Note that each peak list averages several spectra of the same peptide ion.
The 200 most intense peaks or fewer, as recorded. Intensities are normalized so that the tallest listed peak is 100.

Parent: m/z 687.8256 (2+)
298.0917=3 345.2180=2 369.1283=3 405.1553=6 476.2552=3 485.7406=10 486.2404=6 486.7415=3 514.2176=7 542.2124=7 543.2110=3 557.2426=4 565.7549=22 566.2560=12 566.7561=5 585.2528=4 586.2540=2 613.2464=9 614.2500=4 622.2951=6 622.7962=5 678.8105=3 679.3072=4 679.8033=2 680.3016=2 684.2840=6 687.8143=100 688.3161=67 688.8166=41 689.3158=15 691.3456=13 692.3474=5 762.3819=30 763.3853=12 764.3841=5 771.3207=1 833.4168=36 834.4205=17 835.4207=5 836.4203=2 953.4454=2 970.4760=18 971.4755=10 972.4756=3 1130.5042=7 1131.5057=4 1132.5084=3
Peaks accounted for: 298.0917 = internal-C[+57.0215]H; 345.2180 = y3; 369.1283 = internal-C[+57.0215]HA; 405.1553 = b3; 476.2552 = y4; 485.7406 = y9²⁺; 486.2404 = y9²⁺ iso1; 486.7415 = y9²⁺ iso2; 514.2176 = a4; 542.2124 = b4; 543.2110 = b4 iso1; 557.2426 = y10-NH3²⁺; 565.7549 = y10²⁺; 566.2560 = y10²⁺ iso1; 566.7561 = y10²⁺ iso2; 585.2528 = a5; 586.2540 = a5 iso1; 613.2464 = b5; 614.2500 = b5 iso1; 622.2951 = y11²⁺; 622.7962 = y11²⁺ iso1; 678.8105 = p-H2O²⁺; 679.3072 = p-NH3²⁺; 679.8033 = p-NH3²⁺ iso1; 680.3016 = p-NH3²⁺ iso2; 684.2840 = b6; 687.8143 = p²⁺; 688.3161 = p²⁺ iso1; 688.8166 = p²⁺ iso2; 689.3158 = p²⁺ iso3; 691.3456 = y6; 692.3474 = y6 iso1; 762.3819 = y7; 763.3853 = y7 iso1; 764.3841 = y7 iso2; 771.3207 = b7; 833.4168 = y8; 834.4205 = y8 iso1; 835.4207 = y8 iso2; 836.4203 = y8 iso3; 953.4454 = y9-NH3; 970.4760 = y9; 971.4755 = y9 iso1; 972.4756 = y9 iso2; 1130.5042 = y10; 1131.5057 = y10 iso1; 1132.5084 = y10 iso2
Peptide: MLC[+57.0215]HAASQMGIR (prob. 99%)
Modified residues: carbamidomethylation on C3
Calculated monoisotopic mass: 1373.6366 Da
Intensity explained: 100%
Cleavages seen: 9 of 11
Order taken from the database: G10-R12

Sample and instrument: Sample organism: Zea mays. Peptides were fragmented with CID.